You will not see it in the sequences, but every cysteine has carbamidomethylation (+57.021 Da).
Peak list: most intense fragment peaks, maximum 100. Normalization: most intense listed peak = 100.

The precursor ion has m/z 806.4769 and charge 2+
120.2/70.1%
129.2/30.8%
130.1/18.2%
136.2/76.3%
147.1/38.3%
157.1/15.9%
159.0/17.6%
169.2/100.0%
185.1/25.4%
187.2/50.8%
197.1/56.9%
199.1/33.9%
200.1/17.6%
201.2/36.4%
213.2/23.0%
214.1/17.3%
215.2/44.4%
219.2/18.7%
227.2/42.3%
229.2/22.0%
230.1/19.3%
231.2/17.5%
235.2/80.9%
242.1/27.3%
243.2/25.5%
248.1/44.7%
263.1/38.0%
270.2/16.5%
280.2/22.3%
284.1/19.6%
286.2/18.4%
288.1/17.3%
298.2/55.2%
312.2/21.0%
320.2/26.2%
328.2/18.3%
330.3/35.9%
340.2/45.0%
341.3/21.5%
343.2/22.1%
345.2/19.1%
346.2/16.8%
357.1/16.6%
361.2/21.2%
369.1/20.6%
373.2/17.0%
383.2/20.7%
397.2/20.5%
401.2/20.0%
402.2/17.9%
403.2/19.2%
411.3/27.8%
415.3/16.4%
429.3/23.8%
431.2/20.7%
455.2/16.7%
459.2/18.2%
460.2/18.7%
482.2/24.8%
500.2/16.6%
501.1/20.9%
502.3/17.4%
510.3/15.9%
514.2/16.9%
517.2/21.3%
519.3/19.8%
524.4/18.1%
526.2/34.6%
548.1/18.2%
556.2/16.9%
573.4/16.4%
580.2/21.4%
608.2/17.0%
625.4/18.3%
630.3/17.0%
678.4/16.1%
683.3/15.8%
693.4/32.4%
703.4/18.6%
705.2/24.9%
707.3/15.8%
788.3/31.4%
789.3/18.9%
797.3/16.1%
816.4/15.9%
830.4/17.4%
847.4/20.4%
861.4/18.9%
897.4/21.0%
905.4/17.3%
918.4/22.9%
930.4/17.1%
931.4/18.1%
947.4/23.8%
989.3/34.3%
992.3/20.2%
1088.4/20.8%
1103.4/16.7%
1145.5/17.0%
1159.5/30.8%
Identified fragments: 120.2 -> imm(F), 340.2 -> b3+, 248.1 -> y2+, 227.2 -> b2+, 147.1 -> y1+, 989.3 -> y9+, 199.1 -> a2+, 693.4 -> y13++, 1159.5 -> y11+, 129.2 -> y1-H2O+, 482.2 -> y4+, 918.4 -> y8+, 312.2 -> a3+, 1088.4 -> y10+, 847.4 -> y7+, 524.4 -> b5+, 797.3 -> prec-H2O++
Possible identities:
#1 LILIAVAAHDIFSTK	high
PTMs: none
Error: -0.2 ppm
Bond coverage: 10 of 14
Protein: Putative HD domain protein (SPN3US_0251, G5DEZ4)
Protein positions: 55-69
Species: Salmonella phage
Neutral mass: 1610.939 Da
Stretches of unproven order: H9-I11, F12-S13

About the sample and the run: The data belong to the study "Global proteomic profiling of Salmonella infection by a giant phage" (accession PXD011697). organism=Salmonella phage SPN3US. Conditions of this sample: material: cells; medium: M9CA medium with glucose. The protein sample was treated with trypsin for digestion. Measurements were performed with Orbitrap Fusion Lumos as the instrument. Fragment m/z values are accurate only to about 0.5.